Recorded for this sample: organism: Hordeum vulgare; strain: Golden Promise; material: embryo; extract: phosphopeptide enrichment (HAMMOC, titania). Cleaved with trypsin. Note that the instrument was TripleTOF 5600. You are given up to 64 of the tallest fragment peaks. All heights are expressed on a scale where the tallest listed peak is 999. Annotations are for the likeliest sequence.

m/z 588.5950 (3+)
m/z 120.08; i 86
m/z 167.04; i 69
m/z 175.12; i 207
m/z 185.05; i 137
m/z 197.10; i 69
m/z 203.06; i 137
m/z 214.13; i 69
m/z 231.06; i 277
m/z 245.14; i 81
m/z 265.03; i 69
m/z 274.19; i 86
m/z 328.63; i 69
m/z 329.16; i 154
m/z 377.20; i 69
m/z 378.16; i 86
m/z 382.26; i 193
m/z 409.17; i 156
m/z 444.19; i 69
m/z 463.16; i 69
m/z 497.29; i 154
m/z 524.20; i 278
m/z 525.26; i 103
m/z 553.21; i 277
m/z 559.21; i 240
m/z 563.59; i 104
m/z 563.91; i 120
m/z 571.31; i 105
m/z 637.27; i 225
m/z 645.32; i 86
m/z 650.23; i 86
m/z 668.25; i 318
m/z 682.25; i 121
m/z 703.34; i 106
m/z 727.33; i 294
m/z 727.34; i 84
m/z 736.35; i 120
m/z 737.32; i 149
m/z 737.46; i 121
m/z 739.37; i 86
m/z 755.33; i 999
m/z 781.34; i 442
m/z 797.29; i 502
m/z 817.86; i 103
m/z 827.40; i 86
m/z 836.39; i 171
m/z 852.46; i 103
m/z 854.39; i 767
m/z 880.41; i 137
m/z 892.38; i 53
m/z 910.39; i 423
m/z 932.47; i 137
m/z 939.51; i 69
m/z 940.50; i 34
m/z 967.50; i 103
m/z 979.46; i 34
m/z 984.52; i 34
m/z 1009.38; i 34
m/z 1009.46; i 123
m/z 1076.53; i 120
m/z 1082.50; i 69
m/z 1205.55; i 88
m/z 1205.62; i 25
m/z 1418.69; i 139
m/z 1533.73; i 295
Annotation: 175.12 y1 +R; 274.19 y2 +V; 682.25 y3 +C(+305.07); 797.29 y4 +D; 910.39 y5 +L; 1009.46 y6 +V; 1205.55 y8 +PV; 1418.69 y10 +GR; 1533.73 y11 +D; 231.06 b2 +DD; 559.21 b5 +DGR; 328.63 b6(2+) +P; 755.33 b7 +V; 378.16 b7(2+); 854.39 b8 +V; 967.50 b9 +L; 1082.50 b10 +D; 892.38 y5-H2O; 737.32 b7-H2O; 836.39 b8-H2O; 203.06 a2; 727.34 a7; 214.13 internal-GR
Best match: DDDGRPVVLDC(+305.07)VR
Match probability: 90%
Calculated monoisotopic mass: 1762.7614 Da; Error: +1.0 ppm; Bond coverage: 10 of 12; Order taken from the database: G4-R5